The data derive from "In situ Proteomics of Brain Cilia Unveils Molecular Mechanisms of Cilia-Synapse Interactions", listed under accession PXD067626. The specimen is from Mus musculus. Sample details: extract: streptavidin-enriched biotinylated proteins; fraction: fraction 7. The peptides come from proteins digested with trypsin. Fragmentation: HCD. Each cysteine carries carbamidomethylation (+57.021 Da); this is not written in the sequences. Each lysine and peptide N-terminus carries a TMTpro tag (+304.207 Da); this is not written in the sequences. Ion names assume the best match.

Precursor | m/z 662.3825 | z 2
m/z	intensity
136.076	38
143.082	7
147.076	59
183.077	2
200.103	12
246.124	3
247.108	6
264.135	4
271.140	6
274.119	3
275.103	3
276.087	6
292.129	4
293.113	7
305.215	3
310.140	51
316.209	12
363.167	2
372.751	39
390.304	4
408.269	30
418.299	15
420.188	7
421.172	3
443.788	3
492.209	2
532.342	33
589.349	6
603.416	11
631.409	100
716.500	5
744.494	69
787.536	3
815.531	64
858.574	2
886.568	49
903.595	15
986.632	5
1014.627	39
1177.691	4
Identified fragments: 631.409 b3+; 744.494 b4+; 815.531 b5+; 147.076 y1+; 310.140 y2+; 886.568 b6+; 1014.627 b7+; 136.076 Y immonium; 532.342 b2+; 418.299 b1+; 200.103 int AQ; 603.416 a3+; 293.113 y2-NH3+; 420.188 y3-H2O+; 143.082 int AA; 271.140 int AAQ; 986.632 a7+; 716.500 a4+; 390.304 a1+; 292.129 y2-H2O+; 1177.691 b8+; 305.215 tag ion; 421.172 y3-NH3+; 787.536 a5+; 363.167 int AQY; 858.574 a6+; 492.209 y4-NH3+
ID: INVLAAQYQ (prob. 99%)
PTMs: only the fixed ones | Formula: C54[13C]7H99N13[15N]2O17 | Precursor mass error: -1.1 ppm | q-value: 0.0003 | From protein: Dynamin-1-like protein (Dnm1l, Q8K1M6) | Location: 308-316 | Organism: Mus musculus